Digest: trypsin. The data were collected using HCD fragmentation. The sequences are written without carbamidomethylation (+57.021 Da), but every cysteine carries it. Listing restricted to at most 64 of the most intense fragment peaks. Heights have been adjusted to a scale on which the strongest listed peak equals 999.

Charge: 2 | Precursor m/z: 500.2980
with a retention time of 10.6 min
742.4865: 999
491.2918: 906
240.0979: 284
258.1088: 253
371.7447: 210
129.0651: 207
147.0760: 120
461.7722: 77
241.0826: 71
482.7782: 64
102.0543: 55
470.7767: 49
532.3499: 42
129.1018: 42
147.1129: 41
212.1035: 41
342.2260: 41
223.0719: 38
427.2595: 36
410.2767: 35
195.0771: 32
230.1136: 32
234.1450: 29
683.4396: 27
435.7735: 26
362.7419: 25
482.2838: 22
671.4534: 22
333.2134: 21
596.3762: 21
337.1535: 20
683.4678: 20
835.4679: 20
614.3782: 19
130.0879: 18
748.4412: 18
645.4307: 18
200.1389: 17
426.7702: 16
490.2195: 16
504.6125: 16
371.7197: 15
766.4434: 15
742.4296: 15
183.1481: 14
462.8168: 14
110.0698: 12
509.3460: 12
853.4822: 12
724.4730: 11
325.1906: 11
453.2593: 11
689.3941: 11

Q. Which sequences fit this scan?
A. QEALPKVSK (confidence 0.98)

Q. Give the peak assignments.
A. y1 147.11, y2 234.15, y3 333.21, y7 742.49, y7++ 371.74, b2 258.11, b7 766.44, b8 853.48, y1-H2O 129.10, y1-NH3 130.09, y7-H2O 724.47, y7-H2O++ 362.74, y8-H2O++ 427.26, b2-H2O 240.10, b2-NH3 241.08, b6-H2O++ 325.19, b7-H2O 748.44, b8-H2O 835.47, a2 230.11, p-H2O++ 491.29, int ALPK 410.28, imm E 102.05

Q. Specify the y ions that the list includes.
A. y1, y2, y3 and y7.

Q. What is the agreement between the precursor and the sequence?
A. +5.4 ppm, based on a calculated m/z of 500.2953.

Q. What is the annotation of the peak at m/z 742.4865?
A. The ion observed at m/z 742.4865 is y7. It represents the last 7 residues (ALPKVSK), charge 1+.

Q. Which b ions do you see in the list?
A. b2, b7 and b8.